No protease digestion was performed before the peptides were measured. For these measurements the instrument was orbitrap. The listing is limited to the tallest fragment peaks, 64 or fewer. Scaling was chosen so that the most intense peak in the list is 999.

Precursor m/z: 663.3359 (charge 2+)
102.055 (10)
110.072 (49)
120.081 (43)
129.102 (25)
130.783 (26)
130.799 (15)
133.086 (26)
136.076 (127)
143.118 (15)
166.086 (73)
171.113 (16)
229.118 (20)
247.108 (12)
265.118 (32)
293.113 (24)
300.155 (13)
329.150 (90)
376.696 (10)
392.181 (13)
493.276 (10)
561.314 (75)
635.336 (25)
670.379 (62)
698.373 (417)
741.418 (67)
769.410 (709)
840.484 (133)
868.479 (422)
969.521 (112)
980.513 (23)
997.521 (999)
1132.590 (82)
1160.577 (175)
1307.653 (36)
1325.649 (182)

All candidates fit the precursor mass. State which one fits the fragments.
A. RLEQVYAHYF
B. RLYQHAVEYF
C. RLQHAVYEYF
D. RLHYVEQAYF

Select B (RLYQHAVEYF). Matched fragment ions of the b and y series: 4 for A, 8 for B, 5 for C and 4 for D.

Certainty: near certain, 99%
Fragment matches:
| m/z | ion |
|---|---|
| 166.086 | y1 |
| 329.150 | y2 |
| 561.314 | b4 |
| 698.373 | b5 |
| 769.410 | b6 |
| 868.479 | b7 |
| 997.521 | b8 |
| 1160.577 | b9 |
| 376.696 | b6-NH3++ |
| 670.379 | a5 |
| 741.418 | a6 |
| 840.484 | a7 |
| 969.521 | a8 |
| 1132.590 | a9 |
| 143.118 | internal-AV-CO |
| 171.113 | internal-AV |
| 229.118 | internal-VE |
| 265.118 | internal-EY-CO |
| 293.113 | internal-EY |
| 300.155 | internal-AVE |
| 392.181 | internal-VEY |
| 102.055 | imm(E) |
| 110.072 | imm(H) |
| 120.081 | imm(F) |
| 136.076 | imm(Y) |